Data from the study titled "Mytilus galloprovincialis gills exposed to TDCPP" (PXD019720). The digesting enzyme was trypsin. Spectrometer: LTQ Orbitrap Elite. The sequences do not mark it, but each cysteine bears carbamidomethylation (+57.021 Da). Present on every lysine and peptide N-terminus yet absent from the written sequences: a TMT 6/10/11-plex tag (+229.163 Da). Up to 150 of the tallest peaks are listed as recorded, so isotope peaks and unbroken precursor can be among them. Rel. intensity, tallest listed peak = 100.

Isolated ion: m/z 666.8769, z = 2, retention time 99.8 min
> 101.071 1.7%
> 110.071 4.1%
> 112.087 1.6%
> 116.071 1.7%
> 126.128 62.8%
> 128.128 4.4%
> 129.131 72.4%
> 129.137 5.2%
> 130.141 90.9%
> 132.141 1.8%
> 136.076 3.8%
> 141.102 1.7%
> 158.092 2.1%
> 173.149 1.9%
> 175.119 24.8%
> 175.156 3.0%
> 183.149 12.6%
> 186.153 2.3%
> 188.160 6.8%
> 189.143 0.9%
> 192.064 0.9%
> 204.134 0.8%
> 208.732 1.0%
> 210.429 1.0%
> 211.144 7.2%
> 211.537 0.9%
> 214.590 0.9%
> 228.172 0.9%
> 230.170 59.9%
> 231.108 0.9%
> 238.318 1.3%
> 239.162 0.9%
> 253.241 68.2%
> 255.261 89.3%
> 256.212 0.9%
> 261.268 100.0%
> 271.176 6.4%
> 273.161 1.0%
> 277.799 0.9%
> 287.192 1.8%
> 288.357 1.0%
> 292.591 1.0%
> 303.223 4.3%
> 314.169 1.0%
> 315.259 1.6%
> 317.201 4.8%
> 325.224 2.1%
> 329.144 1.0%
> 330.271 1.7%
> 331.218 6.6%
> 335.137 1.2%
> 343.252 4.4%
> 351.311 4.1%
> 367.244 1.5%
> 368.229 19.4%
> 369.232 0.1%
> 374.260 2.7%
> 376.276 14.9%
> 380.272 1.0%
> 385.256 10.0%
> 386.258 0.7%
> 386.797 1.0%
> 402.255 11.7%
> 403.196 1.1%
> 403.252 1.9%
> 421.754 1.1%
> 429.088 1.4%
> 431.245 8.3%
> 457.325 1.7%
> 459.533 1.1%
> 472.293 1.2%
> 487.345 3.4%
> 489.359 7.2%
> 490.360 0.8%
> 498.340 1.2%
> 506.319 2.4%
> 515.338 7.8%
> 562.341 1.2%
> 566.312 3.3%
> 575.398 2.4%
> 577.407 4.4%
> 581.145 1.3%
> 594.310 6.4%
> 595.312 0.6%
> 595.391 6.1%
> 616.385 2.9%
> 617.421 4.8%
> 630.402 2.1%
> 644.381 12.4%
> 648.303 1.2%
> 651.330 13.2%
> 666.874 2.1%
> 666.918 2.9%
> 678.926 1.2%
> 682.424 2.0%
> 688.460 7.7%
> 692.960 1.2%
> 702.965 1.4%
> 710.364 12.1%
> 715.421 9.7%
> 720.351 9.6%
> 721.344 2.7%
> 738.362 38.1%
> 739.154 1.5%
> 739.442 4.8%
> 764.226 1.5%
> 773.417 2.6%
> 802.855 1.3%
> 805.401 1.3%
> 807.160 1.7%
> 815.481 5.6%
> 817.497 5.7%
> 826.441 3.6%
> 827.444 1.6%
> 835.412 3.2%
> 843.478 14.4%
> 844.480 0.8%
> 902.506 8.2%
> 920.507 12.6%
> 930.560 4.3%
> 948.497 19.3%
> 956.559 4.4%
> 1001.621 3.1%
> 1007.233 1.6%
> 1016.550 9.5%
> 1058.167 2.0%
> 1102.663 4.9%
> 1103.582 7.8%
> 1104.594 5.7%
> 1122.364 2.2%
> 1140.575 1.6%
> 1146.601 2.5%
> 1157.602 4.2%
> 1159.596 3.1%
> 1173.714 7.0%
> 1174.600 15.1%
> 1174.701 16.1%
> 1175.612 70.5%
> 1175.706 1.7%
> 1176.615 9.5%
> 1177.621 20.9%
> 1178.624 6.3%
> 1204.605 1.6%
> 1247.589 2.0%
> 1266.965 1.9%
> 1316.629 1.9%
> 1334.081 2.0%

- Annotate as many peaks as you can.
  {"112.09": "immonium R-NH3", "126.13": "tag reporter", "128.13": "tag reporter", "129.13": "tag reporter", "129.14": "tag reporter", "130.14": "tag reporter", "136.08": "immonium Y", "158.09": "y1-NH3", "175.12": "y1", "230.17": "intact tag", "271.18": "y2-NH3", "317.20": "b1", "335.14": "internal NYG", "367.24": "y3-H2O", "368.23": "y3-NH3", "369.23": "y3-NH3 isotope", "385.26": "y3", "386.26": "y3 isotope", "403.25": "a2", "431.25": "b2", "498.34": "y4", "566.31": "a3", "594.31": "b3", "595.31": "b3 isotope", "595.39": "y5", "651.33": "b4", "666.87": "prec^2+", "682.42": "y6", "710.36": "a5", "720.35": "b5-H2O", "738.36": "b5", "739.44": "y7", "835.41": "b6", "902.51": "y8", "920.51": "a7", "948.50": "b7", "1016.55": "y9"}

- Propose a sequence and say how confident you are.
  SNYGSPIPLR (confidence 0.99)
Further peaks fit a co-eluting peptide: TALEAQLK (2+, m/z 666.42): y1 376.28, b2 402.26, y2 489.36, b3 515.34, y3 617.42, b4 644.38, b5 715.42, y5 817.50, b6 843.48, b7 956.56, y7 1001.62